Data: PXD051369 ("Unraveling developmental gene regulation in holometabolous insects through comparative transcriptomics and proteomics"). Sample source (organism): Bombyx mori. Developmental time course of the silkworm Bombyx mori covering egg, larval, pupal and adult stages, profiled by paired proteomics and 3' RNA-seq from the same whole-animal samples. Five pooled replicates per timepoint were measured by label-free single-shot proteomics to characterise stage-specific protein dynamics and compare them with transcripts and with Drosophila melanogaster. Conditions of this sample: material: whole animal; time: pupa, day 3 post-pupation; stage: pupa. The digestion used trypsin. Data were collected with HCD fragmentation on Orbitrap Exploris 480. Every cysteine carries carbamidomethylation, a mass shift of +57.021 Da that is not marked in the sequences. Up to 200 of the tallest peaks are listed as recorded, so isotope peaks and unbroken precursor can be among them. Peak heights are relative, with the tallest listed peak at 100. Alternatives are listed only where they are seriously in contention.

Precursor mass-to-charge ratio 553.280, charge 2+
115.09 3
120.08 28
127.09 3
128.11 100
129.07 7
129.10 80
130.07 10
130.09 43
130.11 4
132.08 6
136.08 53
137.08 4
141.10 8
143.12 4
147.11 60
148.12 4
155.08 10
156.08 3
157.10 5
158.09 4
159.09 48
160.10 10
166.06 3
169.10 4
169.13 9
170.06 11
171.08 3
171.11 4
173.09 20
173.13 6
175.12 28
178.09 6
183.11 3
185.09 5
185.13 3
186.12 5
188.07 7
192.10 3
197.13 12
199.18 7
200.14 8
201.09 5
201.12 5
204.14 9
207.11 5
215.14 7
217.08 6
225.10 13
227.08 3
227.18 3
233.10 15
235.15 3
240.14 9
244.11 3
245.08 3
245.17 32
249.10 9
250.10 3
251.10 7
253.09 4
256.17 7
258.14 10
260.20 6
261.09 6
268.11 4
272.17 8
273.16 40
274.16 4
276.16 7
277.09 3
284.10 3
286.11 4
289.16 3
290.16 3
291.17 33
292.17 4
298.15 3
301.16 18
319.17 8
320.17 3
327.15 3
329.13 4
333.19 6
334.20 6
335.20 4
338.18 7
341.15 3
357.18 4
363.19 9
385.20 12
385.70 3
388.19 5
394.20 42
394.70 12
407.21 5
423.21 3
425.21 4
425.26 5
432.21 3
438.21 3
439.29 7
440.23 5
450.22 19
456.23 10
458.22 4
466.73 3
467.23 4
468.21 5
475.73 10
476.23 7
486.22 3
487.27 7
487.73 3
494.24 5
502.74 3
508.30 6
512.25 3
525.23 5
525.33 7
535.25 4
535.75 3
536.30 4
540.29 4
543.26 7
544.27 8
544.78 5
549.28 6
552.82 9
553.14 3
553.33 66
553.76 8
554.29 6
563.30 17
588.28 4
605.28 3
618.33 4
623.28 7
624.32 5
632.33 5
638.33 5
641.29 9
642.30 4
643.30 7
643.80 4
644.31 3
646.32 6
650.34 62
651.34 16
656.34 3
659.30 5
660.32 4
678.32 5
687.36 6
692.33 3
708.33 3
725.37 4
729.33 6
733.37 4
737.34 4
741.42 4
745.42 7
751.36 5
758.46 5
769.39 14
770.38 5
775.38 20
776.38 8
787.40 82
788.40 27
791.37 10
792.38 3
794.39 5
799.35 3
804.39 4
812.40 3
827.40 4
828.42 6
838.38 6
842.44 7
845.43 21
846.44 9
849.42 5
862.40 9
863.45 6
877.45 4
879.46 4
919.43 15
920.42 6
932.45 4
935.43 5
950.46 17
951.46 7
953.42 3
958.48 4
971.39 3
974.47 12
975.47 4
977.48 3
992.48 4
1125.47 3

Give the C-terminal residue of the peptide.
Lysine, symbol K.

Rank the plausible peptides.
[+42.0106]-LYHSLSSEK
Probability correct: 90%

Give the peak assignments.
128.11 a1+, 129.10 y1-H2O+, 130.09 y1-NH3+, 130.11 y1-H2O+ isotope, 136.08 imm Y, 137.08 imm Y isotope, 147.11 y1+, 148.12 y1+ isotope, 173.13 internal SL-CO, 183.11 internal SL-H2O, 201.12 internal SL, 217.08 internal SE, 225.10 internal HS, 258.14 y2-H2O+, 276.16 y2+, 291.17 a2+, 292.17 a2+ isotope, 319.17 b2+, 320.17 internal HSL-H2O, 338.18 internal HSL, 363.19 y3+, 385.20 y7-H2O++, 385.70 y7-H2O++ isotope, 394.20 y7++, 394.70 y7++ isotope, 432.21 y4-H2O+, 438.21 b3-H2O+, 450.22 y4+, 456.23 b3+, 466.73 y8-H2O++, 467.23 y8-H2O++ isotope, 475.73 y8++, 543.26 b4+, 544.27 prec-H2O++, 563.30 y5+, 632.33 y6-H2O+, 638.33 b5-H2O+, 650.34 y6+, 651.34 y6+ isotope, 656.34 b5+, 725.37 b6-H2O+, 769.39 y7-H2O+, 770.38 y7-H2O+ isotope, 787.40 y7+, 788.40 y7+ isotope, 812.40 b7-H2O+, 932.45 y8-H2O+, 950.46 y8+, 951.46 y8+ isotope

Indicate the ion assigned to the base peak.
The ion a1+ accounts for m/z 128.11: the first residue (L), charge 1+, minus CO.

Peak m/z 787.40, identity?
That peak, m/z 787.40, is y7+: the last 7 residues (HSLSSEK), charge 1+.

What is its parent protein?
Signal peptidase complex subunit 2 (692906, Q2F5W0), residues 173 to 181.

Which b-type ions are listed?
b2, b3, b4 and b5.